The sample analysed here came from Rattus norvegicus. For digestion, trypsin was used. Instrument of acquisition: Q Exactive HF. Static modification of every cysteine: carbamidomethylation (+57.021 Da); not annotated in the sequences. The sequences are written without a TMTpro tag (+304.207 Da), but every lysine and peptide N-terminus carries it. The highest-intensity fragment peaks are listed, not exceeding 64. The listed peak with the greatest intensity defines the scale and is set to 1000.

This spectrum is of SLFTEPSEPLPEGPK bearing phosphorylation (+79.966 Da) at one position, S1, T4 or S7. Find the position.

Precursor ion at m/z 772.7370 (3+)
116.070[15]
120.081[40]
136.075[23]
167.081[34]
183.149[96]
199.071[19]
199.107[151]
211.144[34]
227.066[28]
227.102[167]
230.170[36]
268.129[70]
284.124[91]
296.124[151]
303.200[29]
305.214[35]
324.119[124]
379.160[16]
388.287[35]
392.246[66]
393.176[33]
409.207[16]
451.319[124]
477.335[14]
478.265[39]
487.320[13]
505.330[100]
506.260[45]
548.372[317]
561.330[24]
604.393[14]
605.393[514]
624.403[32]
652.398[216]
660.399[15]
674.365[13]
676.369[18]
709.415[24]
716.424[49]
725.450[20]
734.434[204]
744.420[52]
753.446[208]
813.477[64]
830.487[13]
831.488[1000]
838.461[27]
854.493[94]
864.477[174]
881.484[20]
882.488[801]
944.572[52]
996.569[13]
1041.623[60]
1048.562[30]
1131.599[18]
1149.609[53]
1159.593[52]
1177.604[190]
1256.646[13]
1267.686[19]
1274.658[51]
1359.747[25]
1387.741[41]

Answer: S7 (SLFTEPS(ph)EPLPEGPK). S7 fits b4 at 753.446 and b5 at 882.488; the alternative, T4, fails to. The ions b3 at 652.398, b4 at 753.446 and b5 at 882.488 fit S7 and not S1.

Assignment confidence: confident, 99%
Peak annotations: [(120.081, "immonium F"), (183.149, "PL-CO internal"), (199.107, "EP-CO internal"), (211.144, "PL internal"), (227.102, "EP internal"), (284.124, "PEG internal"), (303.200, "y3++"), (305.214, "tag ion"), (392.246, "b1"), (451.319, "y1"), (477.335, "a2"), (487.320, "b2-H2O"), (505.330, "b2"), (548.372, "y2"), (605.393, "y3"), (624.403, "a3"), (652.398, "b3"), (716.424, "y4-H2O"), (725.450, "a4"), (734.434, "y4"), (753.446, "b4"), (813.477, "y5-H2O"), (831.488, "y5"), (854.493, "a5"), (864.477, "b5-H2O"), (882.488, "b5"), (944.572, "y6"), (1041.623, "y7"), (1048.562, "b7-H3PO4"), (1177.604, "b8-H3PO4"), (1274.658, "b9-H3PO4"), (1387.741, "b10-H3PO4")]